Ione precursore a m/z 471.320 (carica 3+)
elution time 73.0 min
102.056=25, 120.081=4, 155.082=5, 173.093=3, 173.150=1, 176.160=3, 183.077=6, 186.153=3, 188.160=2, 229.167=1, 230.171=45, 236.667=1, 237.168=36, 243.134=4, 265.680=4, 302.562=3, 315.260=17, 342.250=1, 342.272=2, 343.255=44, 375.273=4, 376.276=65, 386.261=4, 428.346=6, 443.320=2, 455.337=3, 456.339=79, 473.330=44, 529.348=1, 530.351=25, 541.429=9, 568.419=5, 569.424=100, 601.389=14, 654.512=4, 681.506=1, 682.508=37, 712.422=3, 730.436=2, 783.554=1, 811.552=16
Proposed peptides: {"[TMT6plex]-ILLLEAGPK[TMT6plex]": "90%"}
Share of listed intensity explained: 92%
Bonds covered: 8 of 8
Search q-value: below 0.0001
Protein's organism: Mus musculus
Observed mass: 1410.938 Da
Order not fixed by the main ion series: none
What each peak is: {"102.06": "imm E", "155.08": "GP internal", "230.17": "intact tag", "237.17": "y2 2+", "243.13": "LE internal", "265.68": "y3 2+", "315.26": "a1", "343.26": "b1", "376.28": "y1", "428.35": "a2", "456.34": "b2", "473.33": "y2", "530.35": "y3", "541.43": "a3", "569.42": "b3", "601.39": "y4", "654.51": "a4", "682.51": "b4", "712.42": "y5-H2O", "730.44": "y5", "783.55": "a5", "811.55": "b5"}

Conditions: The sample originates from Mus musculus. Sample details: material: skeletal muscle. Digest: trypsin. Data acquired on Q Exactive HF.